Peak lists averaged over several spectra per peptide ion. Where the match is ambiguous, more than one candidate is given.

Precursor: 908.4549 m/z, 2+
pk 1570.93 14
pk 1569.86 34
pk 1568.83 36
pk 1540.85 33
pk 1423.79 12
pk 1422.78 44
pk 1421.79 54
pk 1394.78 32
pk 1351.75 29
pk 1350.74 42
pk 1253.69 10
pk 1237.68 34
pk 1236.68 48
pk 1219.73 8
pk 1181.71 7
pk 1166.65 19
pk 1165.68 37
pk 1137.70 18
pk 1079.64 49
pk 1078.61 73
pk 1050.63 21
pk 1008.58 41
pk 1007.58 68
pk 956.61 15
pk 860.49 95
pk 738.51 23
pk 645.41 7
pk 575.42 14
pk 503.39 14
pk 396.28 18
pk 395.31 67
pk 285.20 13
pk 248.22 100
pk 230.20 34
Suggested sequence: RQFADELFASANAFTK (near certain)
Elemental formula: C82H122N22O25
Calculated monoisotopic mass: 1814.8951 Da
Taxon: Zea mays
Matched peaks:
248.22,y_2
395.31,y_3
738.51,y_7
956.61,y_9
285.20,b_2
503.39,b_4
860.49,b_7
1007.58,b_8
1078.61,b_9
1165.68,b_10
1236.68,b_11
1350.74,b_12
1421.79,b_13
1568.83,b_14
230.20,y_2-H2O
1181.71,y_11-NH3
1219.73,b_11-NH3
1050.63,a_9
1137.70,a_10
396.28,y_3 isotope
1008.58,b_8 isotope
1079.64,b_9 isotope
1166.65,b_10 isotope
1237.68,b_11 isotope
1351.75,b_12 isotope
1422.78,b_13 isotope
1569.86,b_14 isotope

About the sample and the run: Taxon: Zea mays. The fragmentation method was HCD. Fragment tolerance: 0.5 m/z.